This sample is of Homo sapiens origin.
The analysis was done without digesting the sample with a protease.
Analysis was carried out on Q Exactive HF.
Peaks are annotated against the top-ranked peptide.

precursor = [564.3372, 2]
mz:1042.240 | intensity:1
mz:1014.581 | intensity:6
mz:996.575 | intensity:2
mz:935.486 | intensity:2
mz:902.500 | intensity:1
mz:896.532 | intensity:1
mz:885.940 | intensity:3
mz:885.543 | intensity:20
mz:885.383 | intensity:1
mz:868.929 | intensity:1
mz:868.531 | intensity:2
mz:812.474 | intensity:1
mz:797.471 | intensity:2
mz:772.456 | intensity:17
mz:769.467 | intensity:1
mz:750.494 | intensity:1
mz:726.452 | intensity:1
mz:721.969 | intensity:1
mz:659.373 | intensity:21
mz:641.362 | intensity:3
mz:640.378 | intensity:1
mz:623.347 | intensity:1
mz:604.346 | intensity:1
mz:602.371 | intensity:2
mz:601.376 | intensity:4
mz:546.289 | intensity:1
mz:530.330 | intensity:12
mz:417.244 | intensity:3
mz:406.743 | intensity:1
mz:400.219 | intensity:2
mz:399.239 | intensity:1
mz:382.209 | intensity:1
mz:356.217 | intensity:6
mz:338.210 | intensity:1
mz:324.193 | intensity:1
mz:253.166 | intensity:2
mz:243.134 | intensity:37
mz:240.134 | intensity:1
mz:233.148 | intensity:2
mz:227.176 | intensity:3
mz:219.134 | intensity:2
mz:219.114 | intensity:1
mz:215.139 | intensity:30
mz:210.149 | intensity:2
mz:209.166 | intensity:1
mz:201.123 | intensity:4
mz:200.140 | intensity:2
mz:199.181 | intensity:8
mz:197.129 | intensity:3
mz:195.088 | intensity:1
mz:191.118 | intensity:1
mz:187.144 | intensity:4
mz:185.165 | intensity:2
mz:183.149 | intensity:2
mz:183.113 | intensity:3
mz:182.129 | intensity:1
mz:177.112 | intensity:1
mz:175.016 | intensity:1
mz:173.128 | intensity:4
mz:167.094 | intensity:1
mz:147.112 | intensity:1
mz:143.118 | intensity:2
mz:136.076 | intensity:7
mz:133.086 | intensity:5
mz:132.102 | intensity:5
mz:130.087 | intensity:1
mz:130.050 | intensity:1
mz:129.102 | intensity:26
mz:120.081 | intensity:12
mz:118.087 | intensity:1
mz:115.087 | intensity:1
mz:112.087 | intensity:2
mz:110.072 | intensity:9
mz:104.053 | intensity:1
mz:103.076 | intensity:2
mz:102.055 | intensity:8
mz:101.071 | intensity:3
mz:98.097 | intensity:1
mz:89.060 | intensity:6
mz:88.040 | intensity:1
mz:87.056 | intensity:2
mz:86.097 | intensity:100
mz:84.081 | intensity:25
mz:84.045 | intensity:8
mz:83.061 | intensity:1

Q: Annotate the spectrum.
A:
ion	m/z
y1+ +L	132.102
y3+ +RE	417.244
y4+ +L	530.330
y5+ +E	659.373
y6+ +I	772.456
y7+ +L	885.543
y8+ +E	1014.581
b2+ +LE	243.134
b3+ +L	356.217
b8+	996.575
y3-H2O+	399.239
y3-NH3+	400.219
y5-H2O+	641.362
b3-H2O+	338.210
a2+	215.139
int. LI-CO	199.181
int. LI	227.176
imm(E-H2O)	84.045
imm(L/I)	86.097
imm(E)	102.055
imm(R-NH3)	112.087

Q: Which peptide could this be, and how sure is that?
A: {"LELIELREL": "firm"}

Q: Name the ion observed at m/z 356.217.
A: m/z: 356.217 | Ion: b3+ | Description: the first 3 residues (LEL), charge 1+